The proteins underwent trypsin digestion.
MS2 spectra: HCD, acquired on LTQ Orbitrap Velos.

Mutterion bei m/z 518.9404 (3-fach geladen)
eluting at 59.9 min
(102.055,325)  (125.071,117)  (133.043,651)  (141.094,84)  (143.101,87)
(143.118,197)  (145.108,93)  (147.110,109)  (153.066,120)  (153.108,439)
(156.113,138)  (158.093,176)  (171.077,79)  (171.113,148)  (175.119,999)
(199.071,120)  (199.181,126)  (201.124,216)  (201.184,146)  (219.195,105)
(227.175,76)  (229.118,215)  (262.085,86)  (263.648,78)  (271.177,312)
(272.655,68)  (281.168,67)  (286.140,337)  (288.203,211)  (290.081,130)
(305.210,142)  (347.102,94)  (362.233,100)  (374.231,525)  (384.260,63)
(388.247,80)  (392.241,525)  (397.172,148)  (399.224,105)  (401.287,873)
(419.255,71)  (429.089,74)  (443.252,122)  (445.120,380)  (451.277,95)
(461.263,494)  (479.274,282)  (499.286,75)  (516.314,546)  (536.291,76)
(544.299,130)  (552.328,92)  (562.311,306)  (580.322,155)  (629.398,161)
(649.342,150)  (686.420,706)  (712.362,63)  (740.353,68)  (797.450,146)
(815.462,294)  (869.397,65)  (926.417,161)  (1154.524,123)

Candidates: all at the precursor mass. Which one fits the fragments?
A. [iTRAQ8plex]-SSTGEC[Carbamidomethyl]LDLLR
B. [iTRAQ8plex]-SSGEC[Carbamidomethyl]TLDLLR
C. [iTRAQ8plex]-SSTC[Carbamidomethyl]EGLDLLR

C
Tally of matched b and y ions: 10 for A, 10 for B and 14 for C.

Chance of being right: 0.99
Identified fragments:
- 102.06: imm. E
- 133.04: imm. C(cam)
- 143.12: int(GL-28)
- 158.09: y1-17
- 171.11: int(GL)
- 175.12: y1
- 199.18: int(LL-28)
- 201.12: int(LD-28)
- 227.18: int(LL)
- 229.12: int(LD)
- 262.09: int(TC[Carbamidomethyl])
- 271.18: y2-17
- 286.14: int(GLD)
- 288.20: y2
- 290.08: int(C[Carbamidomethyl]E)
- 305.21: cleaved tag
- 347.10: int(C[Carbamidomethyl]EG)
- 384.26: y3-17
- 392.24: b1
- 399.22: int(GLDL)
- 401.29: y3
- 451.28: a2
- 461.26: b2-18
- 479.27: b2
- 499.29: y4-17
- 516.31: y4
- 552.33: a3
- 562.31: b3-18
- 580.32: b3
- 629.40: y5
- 686.42: y6
- 712.36: a4
- 740.35: b4
- 797.45: y7-18
- 815.46: y7
- 869.40: b5
- 926.42: b6
- 1154.52: b8